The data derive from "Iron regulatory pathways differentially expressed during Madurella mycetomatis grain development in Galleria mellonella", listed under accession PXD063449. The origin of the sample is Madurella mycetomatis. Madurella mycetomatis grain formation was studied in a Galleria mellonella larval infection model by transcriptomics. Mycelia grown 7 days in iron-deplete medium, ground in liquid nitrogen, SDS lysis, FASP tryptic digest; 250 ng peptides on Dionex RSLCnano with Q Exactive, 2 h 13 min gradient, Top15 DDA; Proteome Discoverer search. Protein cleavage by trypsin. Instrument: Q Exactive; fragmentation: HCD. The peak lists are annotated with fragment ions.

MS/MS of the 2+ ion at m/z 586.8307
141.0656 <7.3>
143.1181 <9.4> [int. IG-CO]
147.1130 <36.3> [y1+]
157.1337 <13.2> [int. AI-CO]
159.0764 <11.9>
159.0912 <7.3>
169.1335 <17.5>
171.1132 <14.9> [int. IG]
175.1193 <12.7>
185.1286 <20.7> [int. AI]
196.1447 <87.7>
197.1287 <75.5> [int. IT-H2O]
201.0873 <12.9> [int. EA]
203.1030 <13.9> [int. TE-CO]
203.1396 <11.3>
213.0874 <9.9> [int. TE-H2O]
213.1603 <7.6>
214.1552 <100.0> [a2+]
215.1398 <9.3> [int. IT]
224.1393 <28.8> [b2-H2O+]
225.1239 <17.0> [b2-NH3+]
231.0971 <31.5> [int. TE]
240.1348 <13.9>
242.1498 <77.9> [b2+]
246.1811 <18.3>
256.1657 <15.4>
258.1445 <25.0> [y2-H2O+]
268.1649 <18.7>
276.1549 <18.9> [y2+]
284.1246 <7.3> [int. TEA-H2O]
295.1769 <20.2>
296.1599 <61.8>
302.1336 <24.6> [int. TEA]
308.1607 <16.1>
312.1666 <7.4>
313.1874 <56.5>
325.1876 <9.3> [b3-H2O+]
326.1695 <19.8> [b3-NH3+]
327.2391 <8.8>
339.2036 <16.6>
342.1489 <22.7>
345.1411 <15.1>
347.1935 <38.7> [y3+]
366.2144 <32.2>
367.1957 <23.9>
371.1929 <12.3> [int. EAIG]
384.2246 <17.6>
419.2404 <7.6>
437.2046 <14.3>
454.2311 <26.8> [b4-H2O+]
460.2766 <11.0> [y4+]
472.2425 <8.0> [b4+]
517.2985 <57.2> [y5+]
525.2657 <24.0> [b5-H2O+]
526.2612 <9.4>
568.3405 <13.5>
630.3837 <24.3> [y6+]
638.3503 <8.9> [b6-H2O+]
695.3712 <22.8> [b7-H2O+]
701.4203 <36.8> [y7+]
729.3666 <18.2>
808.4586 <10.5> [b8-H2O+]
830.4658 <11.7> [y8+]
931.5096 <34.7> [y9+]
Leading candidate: QITEAIGLAEK
Chance of being right: 99%
Other possibilities: none in contention
Modifications: none
Elemental formula: C51H89N13O18
Calculated monoisotopic mass: 1171.6449 Da
Mass error: +1.7 ppm
Explained intensity: 60%
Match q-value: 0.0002
Protein match: Voltage-gated potassium channel subunit beta (MMYC01_203403, A0A175WAC4)
Observed mass: 1171.647 Da